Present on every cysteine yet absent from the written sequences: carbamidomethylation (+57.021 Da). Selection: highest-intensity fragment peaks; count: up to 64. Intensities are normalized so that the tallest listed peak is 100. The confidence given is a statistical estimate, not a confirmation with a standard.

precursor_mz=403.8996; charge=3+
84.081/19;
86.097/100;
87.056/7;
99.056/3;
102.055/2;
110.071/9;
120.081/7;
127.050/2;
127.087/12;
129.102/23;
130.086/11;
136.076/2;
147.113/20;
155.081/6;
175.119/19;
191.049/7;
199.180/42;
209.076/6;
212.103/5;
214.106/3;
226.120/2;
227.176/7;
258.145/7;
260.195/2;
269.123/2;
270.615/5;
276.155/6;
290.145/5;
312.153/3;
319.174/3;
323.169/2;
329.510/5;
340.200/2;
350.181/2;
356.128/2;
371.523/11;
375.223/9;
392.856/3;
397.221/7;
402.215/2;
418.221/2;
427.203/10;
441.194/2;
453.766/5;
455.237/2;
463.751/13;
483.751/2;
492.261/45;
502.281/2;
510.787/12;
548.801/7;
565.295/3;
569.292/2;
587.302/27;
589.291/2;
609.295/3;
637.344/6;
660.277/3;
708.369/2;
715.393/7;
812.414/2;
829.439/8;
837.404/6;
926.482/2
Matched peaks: y(1) +K 147.11, y(2) +E 276.16, y(3) +V 375.22, y(5) +PD 587.30, y(6) +K 715.39, y(7) +N 829.44, y(8) +P 926.48, y(8)++ 463.75, y(9)++ +G 492.26, y(10)++ +L 548.80, b(2) +LL 227.18, y(1)-H2O 129.10, y(1)-NH3 130.09, y(2)-H2O 258.15, y(5)-H2O 569.29, y(7)-NH3 812.41, y(8)-NH3++ 455.24, y(9)-NH3++ 483.75, a(2) 199.18, GP-CO internal 127.09, GP internal 155.08, PN internal 212.10, GPN internal 269.12, PDV internal 312.15, PNK internal 340.20, GPNK internal 397.22, PDVE internal 441.19, Imm-K-NH3 84.08, Imm-L/I 86.10, Imm-N 87.06, Imm-E 102.06
Candidate sequences:
* LLGPNKPDVEK (99%)
Modified residues: none
Precursor mass error: +0.4 ppm
Share of listed intensity explained: 72%
Backbone bonds with an ion: 9 of 10
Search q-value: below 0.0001
Protein match: NADH-quinone oxidoreductase subunit A (ndhC, A0A081V3I0)
Protein positions: 29-39
Measured neutral mass: 1208.677 Da

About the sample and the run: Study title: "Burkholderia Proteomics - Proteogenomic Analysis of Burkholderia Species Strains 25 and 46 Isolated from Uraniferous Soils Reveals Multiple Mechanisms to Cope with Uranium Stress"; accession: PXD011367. The sample was prepared from Burkholderia sp. H5.7(2011). Recorded for this sample: strain: SRS-46; genome: SAMN08567954; material: cells; treatment: untreated (no uranium); dose: 0 µM uranium; time: 1 day; medium: 4 M medium with 0.04% yeast extract. The peptides result from digestion with trypsin. Source instrument: Q Exactive.